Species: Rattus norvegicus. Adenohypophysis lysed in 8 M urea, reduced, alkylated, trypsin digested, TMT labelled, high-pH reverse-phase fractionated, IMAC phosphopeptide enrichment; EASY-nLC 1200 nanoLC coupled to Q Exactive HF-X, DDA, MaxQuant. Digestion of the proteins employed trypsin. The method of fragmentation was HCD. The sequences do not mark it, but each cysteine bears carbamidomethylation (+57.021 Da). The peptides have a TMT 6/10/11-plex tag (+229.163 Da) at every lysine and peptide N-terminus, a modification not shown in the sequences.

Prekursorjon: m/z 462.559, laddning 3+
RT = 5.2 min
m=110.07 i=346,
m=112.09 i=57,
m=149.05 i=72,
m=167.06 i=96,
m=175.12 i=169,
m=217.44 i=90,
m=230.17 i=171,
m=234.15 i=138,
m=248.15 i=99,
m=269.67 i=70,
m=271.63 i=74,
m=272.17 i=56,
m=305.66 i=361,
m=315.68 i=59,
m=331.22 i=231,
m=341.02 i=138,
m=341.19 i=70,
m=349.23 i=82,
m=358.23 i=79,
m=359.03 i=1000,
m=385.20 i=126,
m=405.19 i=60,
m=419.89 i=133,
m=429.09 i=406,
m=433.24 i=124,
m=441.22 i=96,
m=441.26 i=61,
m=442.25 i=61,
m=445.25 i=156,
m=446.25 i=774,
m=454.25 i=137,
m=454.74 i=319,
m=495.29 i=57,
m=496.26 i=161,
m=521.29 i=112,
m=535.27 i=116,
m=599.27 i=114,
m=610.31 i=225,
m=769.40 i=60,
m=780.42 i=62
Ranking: {"QHDLGHM[Oxidation]M[Oxidation]R": 0.99}
Chemical formula: C53[13C]4H93N18[15N]O17S2; Theoretical neutral mass: 1384.6543 Da; Intensity explained: 28%; Source protein: Fibronectin (Fn1, P04937); Position in protein: 487-495; Taxon: Rattus norvegicus; Observed mass: 1384.655 Da; Stretches of unproven order: L4-G5, H6-M8
Explained peaks: imm H 110.07, imm R-NH3 112.09, y1 175.12, whole tag 230.17, b2 2+ 248.15, b3 2+ 305.66, b1 358.23, y3-CH4SO 405.19, p-CH4SO 3+ 441.22, b2 495.29, y5-CH4SO 599.27, b3 610.31, b5 780.42